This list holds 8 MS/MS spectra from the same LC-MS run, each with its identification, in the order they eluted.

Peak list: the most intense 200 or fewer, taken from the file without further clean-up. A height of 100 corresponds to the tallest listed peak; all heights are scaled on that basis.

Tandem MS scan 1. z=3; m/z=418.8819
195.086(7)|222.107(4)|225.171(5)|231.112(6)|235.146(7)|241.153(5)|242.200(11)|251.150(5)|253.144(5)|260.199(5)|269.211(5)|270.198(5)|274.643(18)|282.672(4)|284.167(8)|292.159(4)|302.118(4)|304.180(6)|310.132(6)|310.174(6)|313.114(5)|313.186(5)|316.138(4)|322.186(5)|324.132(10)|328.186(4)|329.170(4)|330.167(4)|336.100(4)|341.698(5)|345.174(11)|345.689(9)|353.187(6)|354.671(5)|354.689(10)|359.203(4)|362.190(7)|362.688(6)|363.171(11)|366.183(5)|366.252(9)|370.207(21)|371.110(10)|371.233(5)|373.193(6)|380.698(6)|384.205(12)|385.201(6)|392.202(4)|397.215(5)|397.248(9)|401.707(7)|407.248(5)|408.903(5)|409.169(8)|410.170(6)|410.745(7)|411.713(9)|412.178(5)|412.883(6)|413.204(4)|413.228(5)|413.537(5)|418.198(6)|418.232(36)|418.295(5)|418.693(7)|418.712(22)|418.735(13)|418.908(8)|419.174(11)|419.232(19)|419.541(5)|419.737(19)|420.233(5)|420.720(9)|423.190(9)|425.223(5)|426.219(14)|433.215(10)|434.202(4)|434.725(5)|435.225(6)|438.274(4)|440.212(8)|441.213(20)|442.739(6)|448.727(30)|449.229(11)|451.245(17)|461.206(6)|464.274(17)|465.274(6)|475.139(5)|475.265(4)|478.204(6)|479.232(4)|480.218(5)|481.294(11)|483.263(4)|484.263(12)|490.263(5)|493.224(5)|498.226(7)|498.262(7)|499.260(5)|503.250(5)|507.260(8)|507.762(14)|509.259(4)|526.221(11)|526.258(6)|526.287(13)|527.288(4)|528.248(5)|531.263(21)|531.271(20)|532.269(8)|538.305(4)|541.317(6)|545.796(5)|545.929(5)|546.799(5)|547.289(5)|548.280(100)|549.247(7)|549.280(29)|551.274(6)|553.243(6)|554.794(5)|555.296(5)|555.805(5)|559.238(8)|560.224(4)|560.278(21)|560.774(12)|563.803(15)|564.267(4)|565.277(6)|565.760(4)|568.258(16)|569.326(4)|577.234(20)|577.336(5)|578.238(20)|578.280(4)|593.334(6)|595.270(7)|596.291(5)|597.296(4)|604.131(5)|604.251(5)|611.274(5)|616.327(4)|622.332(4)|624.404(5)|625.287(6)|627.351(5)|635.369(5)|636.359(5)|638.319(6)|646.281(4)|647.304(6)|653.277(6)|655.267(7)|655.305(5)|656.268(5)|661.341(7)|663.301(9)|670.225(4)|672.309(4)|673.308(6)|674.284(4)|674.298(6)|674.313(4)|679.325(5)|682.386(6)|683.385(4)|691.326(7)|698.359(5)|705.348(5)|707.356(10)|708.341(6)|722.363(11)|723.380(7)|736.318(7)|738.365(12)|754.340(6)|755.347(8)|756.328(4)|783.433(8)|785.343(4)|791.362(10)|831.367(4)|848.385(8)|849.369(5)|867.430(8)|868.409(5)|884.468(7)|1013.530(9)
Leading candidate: RLHGQDPEFR
How sure: 90%
Other contenders: none found
Assignments: 242.200 = a2; 274.643 = y4^2; 322.186 = y2; 345.174 = b6-18^2; 407.248 = b3; 412.883 = p-18^3; 413.204 = p-17^3; 413.537 = p-17^3 M+1; 433.215 = y3-18; 434.202 = y3-17; 464.274 = b4; 465.274 = b4 M+1; 493.224 = y8^2; 548.280 = y4; 549.280 = y4 M+1; 646.281 = y5-17; 663.301 = y5; 707.356 = b6; 791.362 = y6; 831.367 = y7-17; 848.385 = y7

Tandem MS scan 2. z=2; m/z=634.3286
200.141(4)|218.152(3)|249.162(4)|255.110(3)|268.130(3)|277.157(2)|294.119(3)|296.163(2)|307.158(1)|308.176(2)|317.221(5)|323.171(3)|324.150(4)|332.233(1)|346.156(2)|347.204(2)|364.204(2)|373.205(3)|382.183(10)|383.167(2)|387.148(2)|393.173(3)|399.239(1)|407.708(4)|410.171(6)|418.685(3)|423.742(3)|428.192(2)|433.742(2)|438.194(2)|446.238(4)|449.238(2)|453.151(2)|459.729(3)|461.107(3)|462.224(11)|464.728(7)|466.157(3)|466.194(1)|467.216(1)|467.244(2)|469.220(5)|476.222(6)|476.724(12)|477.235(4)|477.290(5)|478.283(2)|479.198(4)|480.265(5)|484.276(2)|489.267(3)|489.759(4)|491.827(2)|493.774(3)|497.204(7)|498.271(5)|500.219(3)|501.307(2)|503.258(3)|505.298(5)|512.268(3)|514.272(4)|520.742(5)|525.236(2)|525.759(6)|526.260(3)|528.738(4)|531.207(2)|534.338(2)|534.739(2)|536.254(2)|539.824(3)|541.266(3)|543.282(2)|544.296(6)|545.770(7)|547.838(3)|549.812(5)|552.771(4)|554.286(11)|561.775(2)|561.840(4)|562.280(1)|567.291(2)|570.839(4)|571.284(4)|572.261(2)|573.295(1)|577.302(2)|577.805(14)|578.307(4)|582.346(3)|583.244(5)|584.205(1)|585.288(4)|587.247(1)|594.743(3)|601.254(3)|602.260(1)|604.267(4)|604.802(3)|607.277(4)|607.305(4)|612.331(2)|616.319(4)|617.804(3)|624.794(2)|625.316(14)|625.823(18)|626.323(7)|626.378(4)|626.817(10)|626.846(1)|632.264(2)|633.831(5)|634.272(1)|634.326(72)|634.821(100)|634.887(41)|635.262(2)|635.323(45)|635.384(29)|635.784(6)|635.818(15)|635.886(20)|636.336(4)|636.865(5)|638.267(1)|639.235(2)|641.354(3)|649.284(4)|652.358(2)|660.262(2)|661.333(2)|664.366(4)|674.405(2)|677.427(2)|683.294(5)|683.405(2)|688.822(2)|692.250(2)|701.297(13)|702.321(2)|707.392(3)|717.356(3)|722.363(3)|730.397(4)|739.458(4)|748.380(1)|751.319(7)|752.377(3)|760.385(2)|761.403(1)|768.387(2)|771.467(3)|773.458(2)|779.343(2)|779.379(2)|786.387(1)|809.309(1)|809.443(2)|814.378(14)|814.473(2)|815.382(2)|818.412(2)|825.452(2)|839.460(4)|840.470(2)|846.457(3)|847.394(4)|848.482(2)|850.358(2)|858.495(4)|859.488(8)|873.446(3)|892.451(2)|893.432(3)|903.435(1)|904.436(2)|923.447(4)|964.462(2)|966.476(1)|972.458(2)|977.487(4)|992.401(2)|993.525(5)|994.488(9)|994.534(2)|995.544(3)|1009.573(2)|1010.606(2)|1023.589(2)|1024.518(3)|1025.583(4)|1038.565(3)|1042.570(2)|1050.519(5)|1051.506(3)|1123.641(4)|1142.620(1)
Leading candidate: GGSAHSFGIHVAK
How sure: 99%
Other contenders: none found
Assignments: 218.152 = y2; 255.110 = b4-18; 317.221 = y3; 382.183 = a5; 383.167 = int SAHS; 410.171 = b5; 467.216 = b10-18^2; 476.222 = b10^2; 479.198 = b6-18; 489.267 = y9-18^2; 489.759 = y9-17^2; 497.204 = b6; 498.271 = y9^2; 525.759 = b11^2; 526.260 = b11^2 M+1; 577.302 = y11^2; 625.316 = p-18^2; 625.823 = p-17^2; 626.323 = p-17^2 M+1; 634.326 = p^2; 634.821 = p^2 M+1; 635.323 = p^2 M+2; 635.818 = p^2 M+3; 683.294 = b8-18; 701.297 = b8; 786.387 = a9; 814.378 = b9; 815.382 = b9 M+1; 858.495 = y8; 995.544 = y9; 1050.519 = b11

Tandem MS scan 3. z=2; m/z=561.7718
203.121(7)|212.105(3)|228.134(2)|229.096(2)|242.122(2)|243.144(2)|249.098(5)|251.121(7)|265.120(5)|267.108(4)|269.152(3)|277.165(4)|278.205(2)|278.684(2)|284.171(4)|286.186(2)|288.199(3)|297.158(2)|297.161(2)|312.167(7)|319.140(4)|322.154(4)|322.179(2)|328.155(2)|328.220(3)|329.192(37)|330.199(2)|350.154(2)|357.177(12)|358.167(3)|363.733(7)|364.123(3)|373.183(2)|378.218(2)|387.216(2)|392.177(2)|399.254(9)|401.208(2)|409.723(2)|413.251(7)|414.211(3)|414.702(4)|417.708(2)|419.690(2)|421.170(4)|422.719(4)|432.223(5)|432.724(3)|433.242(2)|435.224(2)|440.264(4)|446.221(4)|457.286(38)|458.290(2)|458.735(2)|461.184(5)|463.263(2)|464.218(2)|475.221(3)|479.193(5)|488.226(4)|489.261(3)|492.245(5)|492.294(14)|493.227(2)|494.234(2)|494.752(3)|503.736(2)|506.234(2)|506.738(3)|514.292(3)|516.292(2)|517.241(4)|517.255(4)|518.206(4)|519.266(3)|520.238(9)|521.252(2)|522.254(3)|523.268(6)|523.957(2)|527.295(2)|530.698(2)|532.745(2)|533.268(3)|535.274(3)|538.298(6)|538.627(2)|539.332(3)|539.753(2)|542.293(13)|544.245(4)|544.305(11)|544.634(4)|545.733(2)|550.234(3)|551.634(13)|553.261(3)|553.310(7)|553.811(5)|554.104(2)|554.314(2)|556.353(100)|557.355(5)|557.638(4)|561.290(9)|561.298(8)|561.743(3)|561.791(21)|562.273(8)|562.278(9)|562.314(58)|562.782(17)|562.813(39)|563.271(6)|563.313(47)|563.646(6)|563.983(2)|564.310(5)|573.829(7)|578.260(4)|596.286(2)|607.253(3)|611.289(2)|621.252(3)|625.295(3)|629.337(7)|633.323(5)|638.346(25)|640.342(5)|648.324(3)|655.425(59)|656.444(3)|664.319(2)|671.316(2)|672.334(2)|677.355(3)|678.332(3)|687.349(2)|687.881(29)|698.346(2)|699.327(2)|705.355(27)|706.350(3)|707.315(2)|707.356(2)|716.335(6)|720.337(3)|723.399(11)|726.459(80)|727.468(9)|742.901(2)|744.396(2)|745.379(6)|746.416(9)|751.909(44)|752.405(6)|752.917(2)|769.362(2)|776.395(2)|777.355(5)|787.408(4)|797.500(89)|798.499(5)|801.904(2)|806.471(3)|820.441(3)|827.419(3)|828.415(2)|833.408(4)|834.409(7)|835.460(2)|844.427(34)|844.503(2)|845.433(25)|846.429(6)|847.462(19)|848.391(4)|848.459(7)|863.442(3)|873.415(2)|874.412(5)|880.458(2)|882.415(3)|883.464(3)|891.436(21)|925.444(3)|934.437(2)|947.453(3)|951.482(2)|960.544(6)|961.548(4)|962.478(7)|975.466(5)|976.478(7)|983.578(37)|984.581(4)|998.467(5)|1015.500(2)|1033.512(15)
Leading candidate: FMGFNIEHK
How sure: 90%
Other contenders: none found
Assignments: 251.121 = a2; 284.171 = y2; 414.211 = y7-17^2; 422.719 = y7^2; 553.261 = p-17^2; 640.342 = y5; 787.408 = y6; 844.427 = y7; 845.433 = y7 M+1; 846.429 = y7 M+2; 975.466 = y8

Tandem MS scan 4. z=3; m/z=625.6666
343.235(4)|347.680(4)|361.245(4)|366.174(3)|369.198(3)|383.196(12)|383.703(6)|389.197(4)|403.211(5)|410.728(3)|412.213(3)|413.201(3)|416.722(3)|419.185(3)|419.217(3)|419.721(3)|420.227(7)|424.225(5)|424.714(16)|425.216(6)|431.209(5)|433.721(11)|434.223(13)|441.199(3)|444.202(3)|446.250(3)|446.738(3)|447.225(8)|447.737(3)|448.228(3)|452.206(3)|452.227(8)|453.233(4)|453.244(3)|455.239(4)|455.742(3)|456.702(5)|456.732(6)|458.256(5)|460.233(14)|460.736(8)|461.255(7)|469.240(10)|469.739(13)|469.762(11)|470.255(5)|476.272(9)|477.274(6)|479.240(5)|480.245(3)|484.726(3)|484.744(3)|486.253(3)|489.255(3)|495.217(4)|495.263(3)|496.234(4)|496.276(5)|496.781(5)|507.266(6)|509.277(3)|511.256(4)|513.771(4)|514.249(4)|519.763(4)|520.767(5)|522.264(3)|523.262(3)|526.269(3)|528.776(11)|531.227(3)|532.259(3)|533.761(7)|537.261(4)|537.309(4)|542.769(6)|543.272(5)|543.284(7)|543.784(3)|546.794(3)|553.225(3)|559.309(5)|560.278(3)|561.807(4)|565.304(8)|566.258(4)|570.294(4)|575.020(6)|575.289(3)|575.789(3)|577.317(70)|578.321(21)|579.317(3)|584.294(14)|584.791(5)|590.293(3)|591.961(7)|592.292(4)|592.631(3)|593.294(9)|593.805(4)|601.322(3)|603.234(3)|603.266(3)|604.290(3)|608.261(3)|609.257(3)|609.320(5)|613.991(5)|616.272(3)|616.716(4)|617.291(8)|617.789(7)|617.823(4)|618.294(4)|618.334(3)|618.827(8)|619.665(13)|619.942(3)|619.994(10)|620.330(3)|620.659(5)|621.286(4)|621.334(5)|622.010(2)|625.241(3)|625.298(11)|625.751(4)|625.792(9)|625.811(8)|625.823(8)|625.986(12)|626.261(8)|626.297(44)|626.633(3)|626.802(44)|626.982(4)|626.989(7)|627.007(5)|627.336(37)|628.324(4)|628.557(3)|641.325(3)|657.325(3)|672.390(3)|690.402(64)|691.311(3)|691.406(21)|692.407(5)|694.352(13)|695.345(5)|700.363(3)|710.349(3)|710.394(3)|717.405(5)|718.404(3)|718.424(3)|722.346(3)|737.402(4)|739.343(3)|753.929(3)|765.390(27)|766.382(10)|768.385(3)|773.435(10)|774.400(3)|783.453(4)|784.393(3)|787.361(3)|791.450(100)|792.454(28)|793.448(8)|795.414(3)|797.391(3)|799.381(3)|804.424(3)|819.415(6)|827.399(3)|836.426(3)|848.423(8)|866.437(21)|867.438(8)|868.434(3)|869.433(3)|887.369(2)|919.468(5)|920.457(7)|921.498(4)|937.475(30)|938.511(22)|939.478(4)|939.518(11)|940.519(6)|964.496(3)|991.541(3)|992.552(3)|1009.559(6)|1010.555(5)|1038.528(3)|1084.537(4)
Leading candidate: AKDHLEATAFTITDTLK
How sure: 99%
Other contenders: none found
Assignments: 343.235 = y3-18; 347.680 = b6^2; 361.245 = y3; 366.174 = int DHL; 383.196 = b7^2; 424.714 = b8-18^2; 425.216 = b8-18^2 M+1; 433.721 = b8^2; 452.227 = b4; 453.233 = b4 M+1; 458.256 = y4-18; 460.233 = b9-18^2; 460.736 = b9-18^2 M+1; 461.255 = y8-17^2; 469.240 = b9^2; 469.762 = y8^2; 476.272 = y4; 477.274 = y4 M+1; 495.217 = int DHLE; 496.276 = y9-18^2; 496.781 = y9-18^2 M+1; 533.761 = b10-18^2; 542.769 = b10^2; 543.272 = b10^2 M+1; 546.794 = y10-18^2; 559.309 = y5-18; 565.304 = b5; 577.317 = y5; 578.321 = y5 M+1; 584.294 = b11-18^2; 584.791 = b11-18^2 M+1; 593.294 = b11^2; 619.665 = p-18^3; 619.994 = p-18^3 M+1; 620.330 = p-18^3 M+2; 620.659 = p-18^3 M+3; 641.325 = b12-17^2; 672.390 = y6-18; 690.402 = y6; 691.406 = y6 M+1; 692.407 = y6 M+2; 694.352 = b6; 700.363 = b13^2; 765.390 = b7; 773.435 = y7-18; 791.450 = y7; 792.454 = y7 M+1; 848.423 = b8-18; 866.437 = b8; 867.438 = b8 M+1; 868.434 = b8 M+2; 869.433 = b8 M+3; 919.468 = b9-18; 920.457 = b9-17; 921.498 = y8-17; 937.475 = b9; 938.511 = y8; 939.518 = y8 M+1; 940.519 = y8 M+2; 991.541 = y9-18; 992.552 = y9-18 M+1; 1009.559 = y9; 1010.555 = y9 M+1; 1084.537 = b10

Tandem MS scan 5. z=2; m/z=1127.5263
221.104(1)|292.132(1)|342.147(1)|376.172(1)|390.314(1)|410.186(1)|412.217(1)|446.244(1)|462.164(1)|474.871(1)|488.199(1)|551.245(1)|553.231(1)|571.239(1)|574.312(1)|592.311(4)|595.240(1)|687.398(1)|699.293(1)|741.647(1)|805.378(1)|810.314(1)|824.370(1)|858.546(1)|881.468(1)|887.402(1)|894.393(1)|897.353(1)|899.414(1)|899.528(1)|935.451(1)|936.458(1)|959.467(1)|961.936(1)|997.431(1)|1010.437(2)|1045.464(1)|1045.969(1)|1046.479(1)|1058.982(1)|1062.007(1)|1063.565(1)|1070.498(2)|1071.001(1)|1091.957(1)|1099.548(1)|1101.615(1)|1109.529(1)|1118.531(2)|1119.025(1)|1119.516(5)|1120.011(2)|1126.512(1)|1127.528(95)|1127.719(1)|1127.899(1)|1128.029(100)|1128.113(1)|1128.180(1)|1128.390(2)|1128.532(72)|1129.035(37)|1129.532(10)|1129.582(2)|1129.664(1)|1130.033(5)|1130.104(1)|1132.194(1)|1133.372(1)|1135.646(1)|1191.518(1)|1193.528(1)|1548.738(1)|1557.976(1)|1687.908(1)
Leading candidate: NPETEQESLYKDLDQMSVK
How sure: 90%
Other contenders: none found
Assignments: 446.244 = y4-18; 462.164 = int DQMS; 488.199 = int ETEQ; 553.231 = b5-18; 571.239 = b5; 574.312 = y5-18; 592.311 = y5; 699.293 = b6; 810.314 = b7-18; 887.402 = b15-17^2; 897.353 = b8-18; 935.451 = y8; 936.458 = y8 M+1; 1010.437 = b9-18; 1045.464 = b18-18^2; 1045.969 = b18-18^2 M+1; 1046.479 = b18-18^2 M+2; 1062.007 = y18-17^2; 1063.565 = y9; 1070.498 = y18^2; 1071.001 = y18^2 M+1; 1118.531 = p-18^2; 1119.025 = p-18^2 M+1; 1127.528 = p^2; 1128.029 = p^2 M+1; 1191.518 = b10

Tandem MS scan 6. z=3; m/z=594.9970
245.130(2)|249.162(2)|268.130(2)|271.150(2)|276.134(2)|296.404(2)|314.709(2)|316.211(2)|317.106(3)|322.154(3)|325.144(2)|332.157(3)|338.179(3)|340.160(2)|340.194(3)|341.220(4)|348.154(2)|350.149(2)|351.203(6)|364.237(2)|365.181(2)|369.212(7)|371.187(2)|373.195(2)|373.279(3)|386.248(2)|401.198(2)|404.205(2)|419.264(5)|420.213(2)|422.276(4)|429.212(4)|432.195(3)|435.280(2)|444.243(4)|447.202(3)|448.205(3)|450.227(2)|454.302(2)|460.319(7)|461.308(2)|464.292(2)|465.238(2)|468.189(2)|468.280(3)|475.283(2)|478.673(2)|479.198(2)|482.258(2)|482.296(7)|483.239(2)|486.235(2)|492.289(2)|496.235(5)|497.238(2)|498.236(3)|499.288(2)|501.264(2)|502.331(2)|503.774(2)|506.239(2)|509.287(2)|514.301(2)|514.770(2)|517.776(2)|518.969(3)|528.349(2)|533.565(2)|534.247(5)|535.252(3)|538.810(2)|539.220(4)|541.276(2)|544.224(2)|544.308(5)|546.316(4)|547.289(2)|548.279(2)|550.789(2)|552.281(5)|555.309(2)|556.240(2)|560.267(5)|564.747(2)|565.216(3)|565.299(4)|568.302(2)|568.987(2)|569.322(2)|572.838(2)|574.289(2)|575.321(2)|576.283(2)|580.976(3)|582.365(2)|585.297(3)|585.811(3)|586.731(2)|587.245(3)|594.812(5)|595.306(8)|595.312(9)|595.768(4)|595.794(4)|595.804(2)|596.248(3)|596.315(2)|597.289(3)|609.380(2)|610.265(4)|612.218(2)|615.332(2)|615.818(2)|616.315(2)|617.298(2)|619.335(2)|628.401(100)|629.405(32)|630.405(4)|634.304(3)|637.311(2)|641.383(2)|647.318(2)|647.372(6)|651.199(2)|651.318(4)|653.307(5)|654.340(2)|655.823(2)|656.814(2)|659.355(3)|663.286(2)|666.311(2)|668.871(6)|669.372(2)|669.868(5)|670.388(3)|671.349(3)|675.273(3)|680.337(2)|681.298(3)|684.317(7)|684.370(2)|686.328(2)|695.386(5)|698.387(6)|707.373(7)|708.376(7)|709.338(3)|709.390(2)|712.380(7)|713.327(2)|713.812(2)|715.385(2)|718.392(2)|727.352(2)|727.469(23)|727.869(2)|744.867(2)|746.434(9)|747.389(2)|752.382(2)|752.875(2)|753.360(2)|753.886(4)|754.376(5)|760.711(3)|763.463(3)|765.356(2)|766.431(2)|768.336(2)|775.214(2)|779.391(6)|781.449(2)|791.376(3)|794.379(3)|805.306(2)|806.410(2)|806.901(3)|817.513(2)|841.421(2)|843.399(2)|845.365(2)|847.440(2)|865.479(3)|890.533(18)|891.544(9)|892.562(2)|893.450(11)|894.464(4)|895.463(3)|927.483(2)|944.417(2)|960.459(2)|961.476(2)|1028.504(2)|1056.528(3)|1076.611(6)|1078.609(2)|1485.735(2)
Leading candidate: IVFSPYWYVPASIIK
How sure: 99%
Other contenders: none found
Assignments: 314.709 = y6^2; 322.154 = int YW-28; 332.157 = int FSP; 348.154 = int SPY; 350.149 = int YW; 364.237 = y7^2; 369.212 = int PASI; 373.279 = y3; 447.202 = int PYW; 460.319 = y4; 482.296 = int PASII; 538.810 = y9^2; 544.308 = b5; 610.265 = int PYWY; 628.401 = y6; 629.405 = y6 M+1; 630.405 = y6 M+2; 668.871 = y11^2; 669.372 = y11^2 M+1; 707.373 = b6; 712.380 = y12^2; 727.469 = y7; 890.533 = y8; 891.544 = y8 M+1; 893.450 = b7; 1056.528 = b8; 1076.611 = y9

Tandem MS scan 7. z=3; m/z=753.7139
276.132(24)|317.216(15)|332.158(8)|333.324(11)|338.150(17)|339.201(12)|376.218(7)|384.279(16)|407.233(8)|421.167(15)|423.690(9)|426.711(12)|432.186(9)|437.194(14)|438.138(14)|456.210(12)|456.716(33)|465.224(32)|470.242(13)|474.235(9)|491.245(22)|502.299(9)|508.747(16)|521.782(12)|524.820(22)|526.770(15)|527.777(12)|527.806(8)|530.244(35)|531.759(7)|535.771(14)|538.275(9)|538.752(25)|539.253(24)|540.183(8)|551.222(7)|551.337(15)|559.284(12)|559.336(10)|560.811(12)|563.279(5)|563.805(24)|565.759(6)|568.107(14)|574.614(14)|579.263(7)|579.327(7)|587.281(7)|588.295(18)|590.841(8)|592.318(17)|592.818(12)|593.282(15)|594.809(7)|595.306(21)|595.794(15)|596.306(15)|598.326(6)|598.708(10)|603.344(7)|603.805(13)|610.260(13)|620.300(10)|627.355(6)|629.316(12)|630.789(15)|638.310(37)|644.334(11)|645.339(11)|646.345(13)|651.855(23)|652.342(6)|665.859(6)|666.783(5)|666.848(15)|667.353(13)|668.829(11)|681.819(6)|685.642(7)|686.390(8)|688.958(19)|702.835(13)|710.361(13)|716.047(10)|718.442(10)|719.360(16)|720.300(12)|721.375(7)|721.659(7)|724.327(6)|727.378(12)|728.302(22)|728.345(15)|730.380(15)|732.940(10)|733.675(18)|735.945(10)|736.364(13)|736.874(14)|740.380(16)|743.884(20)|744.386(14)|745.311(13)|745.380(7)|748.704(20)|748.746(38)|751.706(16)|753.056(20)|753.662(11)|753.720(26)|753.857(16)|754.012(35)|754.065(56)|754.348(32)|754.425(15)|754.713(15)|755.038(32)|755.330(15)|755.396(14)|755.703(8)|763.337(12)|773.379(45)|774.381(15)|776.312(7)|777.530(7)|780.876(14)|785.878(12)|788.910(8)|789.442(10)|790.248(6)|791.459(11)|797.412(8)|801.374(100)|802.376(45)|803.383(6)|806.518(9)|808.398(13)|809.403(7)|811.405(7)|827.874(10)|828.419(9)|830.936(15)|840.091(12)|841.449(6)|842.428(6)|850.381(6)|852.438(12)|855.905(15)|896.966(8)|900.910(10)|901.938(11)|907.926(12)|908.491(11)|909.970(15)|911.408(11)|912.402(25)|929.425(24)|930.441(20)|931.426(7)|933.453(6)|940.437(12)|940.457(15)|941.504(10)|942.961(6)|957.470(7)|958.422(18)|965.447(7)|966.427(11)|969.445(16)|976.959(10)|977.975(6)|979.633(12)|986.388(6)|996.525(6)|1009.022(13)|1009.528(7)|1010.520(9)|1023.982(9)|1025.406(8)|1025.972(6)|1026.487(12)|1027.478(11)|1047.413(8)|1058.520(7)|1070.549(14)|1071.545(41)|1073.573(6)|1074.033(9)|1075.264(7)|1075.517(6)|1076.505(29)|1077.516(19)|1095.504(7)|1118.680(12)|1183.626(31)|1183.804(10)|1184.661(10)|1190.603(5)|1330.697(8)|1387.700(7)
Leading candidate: DKITWEPSILFQYFDQTK
How sure: 90%
Other contenders: none found
Assignments: 339.201 = b3-18; 376.218 = y3; 426.711 = b7-18^2; 456.210 = y7-18^2; 456.716 = y7-17^2; 465.224 = y7^2; 491.245 = y4; 502.299 = int ILFQ; 526.770 = b9-18^2; 530.244 = y8-17^2; 535.771 = b9^2; 538.752 = y8^2; 539.253 = y8^2 M+1; 592.318 = b10^2; 592.818 = b10^2 M+1; 595.306 = y9^2; 620.300 = y5-18; 638.310 = y5; 644.334 = b5; 665.859 = b11^2; 721.375 = b12-17^2; 743.884 = y12^2; 744.386 = y12^2 M+1; 745.380 = a6; 773.379 = b6; 774.381 = b6 M+1; 801.374 = y6; 802.376 = y6 M+1; 803.383 = y6 M+2; 808.398 = y13^2; 811.405 = b13^2; 852.438 = b7-18; 911.408 = y7-18; 912.402 = y7-17; 929.425 = y7; 933.453 = b15-18^2; 940.437 = b8-17; 942.961 = y15-18^2; 957.470 = b8; 1070.549 = b9; 1076.505 = y8; 1077.516 = y8 M+1; 1183.626 = b10; 1330.697 = b11

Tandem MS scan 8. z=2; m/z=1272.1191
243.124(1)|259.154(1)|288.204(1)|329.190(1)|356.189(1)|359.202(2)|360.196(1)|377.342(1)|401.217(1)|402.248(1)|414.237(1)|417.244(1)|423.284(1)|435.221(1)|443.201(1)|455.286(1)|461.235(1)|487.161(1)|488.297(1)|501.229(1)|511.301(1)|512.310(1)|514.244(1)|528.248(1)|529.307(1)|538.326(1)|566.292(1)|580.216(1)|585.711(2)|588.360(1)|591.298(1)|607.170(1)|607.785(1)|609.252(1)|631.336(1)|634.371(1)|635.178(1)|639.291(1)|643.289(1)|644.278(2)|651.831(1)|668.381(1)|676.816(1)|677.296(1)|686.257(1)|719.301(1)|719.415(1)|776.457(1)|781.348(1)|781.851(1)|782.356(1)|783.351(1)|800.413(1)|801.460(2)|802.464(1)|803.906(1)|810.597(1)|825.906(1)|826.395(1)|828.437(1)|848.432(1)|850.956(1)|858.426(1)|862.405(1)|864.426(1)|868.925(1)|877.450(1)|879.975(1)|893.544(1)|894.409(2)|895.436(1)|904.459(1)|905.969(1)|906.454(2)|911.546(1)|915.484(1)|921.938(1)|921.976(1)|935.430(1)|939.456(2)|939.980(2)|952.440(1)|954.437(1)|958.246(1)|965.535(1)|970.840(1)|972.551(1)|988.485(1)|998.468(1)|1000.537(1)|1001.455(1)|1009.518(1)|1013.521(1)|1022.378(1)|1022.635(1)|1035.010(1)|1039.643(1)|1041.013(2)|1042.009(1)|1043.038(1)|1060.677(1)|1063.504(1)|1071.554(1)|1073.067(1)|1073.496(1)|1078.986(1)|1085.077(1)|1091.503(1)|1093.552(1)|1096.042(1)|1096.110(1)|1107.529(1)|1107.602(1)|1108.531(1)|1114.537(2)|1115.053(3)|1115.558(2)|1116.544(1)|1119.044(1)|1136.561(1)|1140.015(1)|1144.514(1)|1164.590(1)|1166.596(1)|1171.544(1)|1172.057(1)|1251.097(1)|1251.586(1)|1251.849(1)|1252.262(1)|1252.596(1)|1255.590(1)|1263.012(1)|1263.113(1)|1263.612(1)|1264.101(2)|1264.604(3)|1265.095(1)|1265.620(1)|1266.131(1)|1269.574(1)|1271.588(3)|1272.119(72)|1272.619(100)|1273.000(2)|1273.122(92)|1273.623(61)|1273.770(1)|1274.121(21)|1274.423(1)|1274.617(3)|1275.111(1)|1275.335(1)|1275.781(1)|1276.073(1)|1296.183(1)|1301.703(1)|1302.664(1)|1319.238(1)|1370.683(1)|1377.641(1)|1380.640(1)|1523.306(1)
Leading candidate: TVDFGFNLGAGYHFTDNVSVNLR
How sure: 90%
Other contenders: none found
Assignments: 288.204 = y2; 402.248 = y3; 781.348 = b7; 801.460 = y7; 802.464 = y7 M+1; 1041.013 = y19^2; 1114.537 = y20^2; 1164.590 = y10; 1263.113 = p-18^2; 1263.612 = p-17^2; 1272.119 = p^2; 1272.619 = p^2 M+1; 1273.122 = p^2 M+2; 1273.623 = p^2 M+3

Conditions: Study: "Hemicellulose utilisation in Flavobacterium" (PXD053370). Sampled organism(s): Flavobacterium sp. F52. Sample conditions: strain: DSM2064 (UW101); material: whole cells; medium: minimal A medium with xyloglucan. Enzymatic digestion was performed using trypsin. Instrument used: Orbitrap Fusion.